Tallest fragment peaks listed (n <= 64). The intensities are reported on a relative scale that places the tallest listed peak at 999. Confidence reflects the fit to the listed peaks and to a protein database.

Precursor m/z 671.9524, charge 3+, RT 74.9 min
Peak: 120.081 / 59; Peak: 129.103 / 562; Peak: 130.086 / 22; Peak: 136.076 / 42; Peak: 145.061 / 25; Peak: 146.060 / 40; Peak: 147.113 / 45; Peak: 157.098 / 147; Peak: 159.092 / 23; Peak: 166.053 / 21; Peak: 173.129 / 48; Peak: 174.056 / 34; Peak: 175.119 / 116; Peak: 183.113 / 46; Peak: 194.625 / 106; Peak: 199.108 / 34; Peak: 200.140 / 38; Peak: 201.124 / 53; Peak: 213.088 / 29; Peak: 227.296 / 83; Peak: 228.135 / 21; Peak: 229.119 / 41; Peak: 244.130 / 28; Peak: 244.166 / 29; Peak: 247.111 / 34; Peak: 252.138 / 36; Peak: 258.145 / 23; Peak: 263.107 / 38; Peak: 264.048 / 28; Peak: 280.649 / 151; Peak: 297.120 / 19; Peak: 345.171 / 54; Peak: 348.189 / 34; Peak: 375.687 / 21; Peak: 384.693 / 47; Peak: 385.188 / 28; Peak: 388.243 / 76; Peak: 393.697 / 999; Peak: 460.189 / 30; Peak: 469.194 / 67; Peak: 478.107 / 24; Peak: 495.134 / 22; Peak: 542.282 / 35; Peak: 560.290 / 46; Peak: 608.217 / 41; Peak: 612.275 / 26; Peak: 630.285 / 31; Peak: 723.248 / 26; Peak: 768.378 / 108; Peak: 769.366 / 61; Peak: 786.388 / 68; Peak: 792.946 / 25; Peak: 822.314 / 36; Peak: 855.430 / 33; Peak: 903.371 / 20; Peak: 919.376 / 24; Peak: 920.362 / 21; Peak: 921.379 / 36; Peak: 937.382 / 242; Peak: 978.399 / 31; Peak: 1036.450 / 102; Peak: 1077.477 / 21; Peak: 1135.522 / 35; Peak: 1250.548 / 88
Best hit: GVSGSC(mmts)NIDVVC(triox)PEGDGRR
Conf.: 0.90
Alternatives: n/a
Modified residues: methylthio (MMTS) blocking on C6 and trioxidation on C12
Elemental formula: C76H128N26O32S3
Theoretical neutral mass: 2012.8350 Da
Mass error: +0.2 ppm
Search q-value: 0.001
Protein: Protease 1 (P15636)
Location: 206-224
Organism: Achromobacter lyticus
Neutral mass: 2012.835 Da
Peak annotations:
175.119 → y1 +R
388.243 → y3 +GR
194.625 → y3^2
252.138 → y4^2 +D
560.290 → y5 +G
280.649 → y5^2
345.171 → y6^2 +E
786.388 → y7 +P
393.697 → y7^2
937.382 → y8 +C(triox)
469.194 → y8^2
1036.450 → y9 +V
1135.522 → y10 +V
1250.548 → y11 +D
157.098 → b2 +GV
244.130 → b3 +S
978.399 → b10
1077.477 → b11 +V
542.282 → y5-H2O
768.378 → y7-H2O
769.366 → y7-NH3
384.693 → y7-H2O^2
385.188 → y7-NH3^2
919.376 → y8-H2O
460.189 → y8-H2O^2
129.103 → a2
145.061 → internal-SG
200.140 → internal-NI-CO
201.124 → internal-ID-CO
228.135 → internal-NI
229.119 → internal-ID
264.048 → internal-C(mmts)N
612.275 → internal-PEGDGR

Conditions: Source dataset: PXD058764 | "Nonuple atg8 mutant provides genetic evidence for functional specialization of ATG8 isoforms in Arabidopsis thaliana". Sample: Arabidopsis thaliana. Protease for the digest: trypsin. The instrument was Orbitrap Exploris 480, and the fragmentation method was HCD.